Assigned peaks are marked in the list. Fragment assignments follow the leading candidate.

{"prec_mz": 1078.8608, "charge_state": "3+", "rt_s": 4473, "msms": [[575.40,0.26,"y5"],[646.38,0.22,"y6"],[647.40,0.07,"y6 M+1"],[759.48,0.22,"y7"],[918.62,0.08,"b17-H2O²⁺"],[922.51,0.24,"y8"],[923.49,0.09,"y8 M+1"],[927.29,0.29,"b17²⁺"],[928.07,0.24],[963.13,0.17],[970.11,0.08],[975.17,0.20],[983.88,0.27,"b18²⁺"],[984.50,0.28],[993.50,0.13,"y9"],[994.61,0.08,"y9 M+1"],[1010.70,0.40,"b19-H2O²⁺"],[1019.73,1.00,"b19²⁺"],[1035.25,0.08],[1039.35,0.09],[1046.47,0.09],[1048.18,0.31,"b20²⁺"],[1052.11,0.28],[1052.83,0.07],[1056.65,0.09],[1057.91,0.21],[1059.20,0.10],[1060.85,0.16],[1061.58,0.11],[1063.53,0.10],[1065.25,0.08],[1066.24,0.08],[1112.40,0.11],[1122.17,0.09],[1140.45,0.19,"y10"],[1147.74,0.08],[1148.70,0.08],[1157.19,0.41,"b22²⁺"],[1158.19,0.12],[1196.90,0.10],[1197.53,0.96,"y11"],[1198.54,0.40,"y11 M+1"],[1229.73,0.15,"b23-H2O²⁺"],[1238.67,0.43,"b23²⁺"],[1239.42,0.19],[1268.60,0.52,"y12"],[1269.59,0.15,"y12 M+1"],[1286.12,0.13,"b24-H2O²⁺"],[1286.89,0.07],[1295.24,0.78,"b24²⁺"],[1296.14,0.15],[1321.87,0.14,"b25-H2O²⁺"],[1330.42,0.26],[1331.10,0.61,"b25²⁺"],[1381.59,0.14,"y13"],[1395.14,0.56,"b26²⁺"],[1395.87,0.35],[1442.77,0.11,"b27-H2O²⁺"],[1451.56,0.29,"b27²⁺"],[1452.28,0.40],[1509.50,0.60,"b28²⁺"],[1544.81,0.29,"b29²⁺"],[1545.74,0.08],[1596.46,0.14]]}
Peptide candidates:
  VLTEAGTKEDEYM(+15.99)IGEAIAGM(+15.99)AYLAELDAK | almost certain
Modified residues: oxidation on M13 and oxidation on M21; Chemical formula: C140H224N32O51S2; Monoisotopic mass: 3233.5360 Da; Precursor error: +7.6 ppm; Explained intensity: 69%; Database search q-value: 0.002; From protein: Uncharacterized protein (A0A8W8M9W7); Residues: 232-261; Neutral mass: 3233.561 Da

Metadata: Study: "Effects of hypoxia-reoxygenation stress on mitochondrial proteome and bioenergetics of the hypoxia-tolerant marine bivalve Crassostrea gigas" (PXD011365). Sample from Magallana gigas. Recorded for this sample: material: gill mitochondria. Protein cleavage by trypsin. Fragmentation used: CID. Expect fragment mass errors of up to 0.5 m/z.